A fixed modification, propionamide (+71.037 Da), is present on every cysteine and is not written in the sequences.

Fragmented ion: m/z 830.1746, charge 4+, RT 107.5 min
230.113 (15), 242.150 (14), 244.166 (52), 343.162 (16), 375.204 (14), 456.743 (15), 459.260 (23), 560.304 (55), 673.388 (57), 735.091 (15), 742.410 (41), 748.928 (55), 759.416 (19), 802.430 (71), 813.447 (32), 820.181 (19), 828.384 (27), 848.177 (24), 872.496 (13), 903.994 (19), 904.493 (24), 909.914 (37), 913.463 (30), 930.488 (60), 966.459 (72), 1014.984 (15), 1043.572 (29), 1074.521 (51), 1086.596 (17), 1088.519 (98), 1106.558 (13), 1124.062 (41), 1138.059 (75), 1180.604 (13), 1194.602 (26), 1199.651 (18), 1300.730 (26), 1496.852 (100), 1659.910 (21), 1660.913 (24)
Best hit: SAASYALGSISVGNLPEYLPFVLQEITSQPK with a potassium ion in place of a proton (+37.956 Da); the site is not settled (prob. 0.40)
Neutral mass: 3316.669 Da
Matched peaks:
244.166,y2
459.260,y4
560.304,y5
673.388,y6
802.430,y7
930.488,y8
1043.572,y9
230.113,b3
913.463,y8-NH3
456.743,y8-H2O++
1106.558,precursor+++
242.150,int ALG

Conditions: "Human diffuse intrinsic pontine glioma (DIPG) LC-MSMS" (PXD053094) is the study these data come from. Organism: Homo sapiens. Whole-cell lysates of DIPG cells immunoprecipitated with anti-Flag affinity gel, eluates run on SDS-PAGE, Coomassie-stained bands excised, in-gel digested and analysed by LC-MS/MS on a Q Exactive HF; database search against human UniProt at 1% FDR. The sample: material: anti-Flag immunoprecipitate from whole-cell lysate; extract: Flag affinity pull-down, SDS-PAGE gel bands. The peptides result from digestion with trypsin. Instrument: Q Exactive HF; fragmentation: HCD.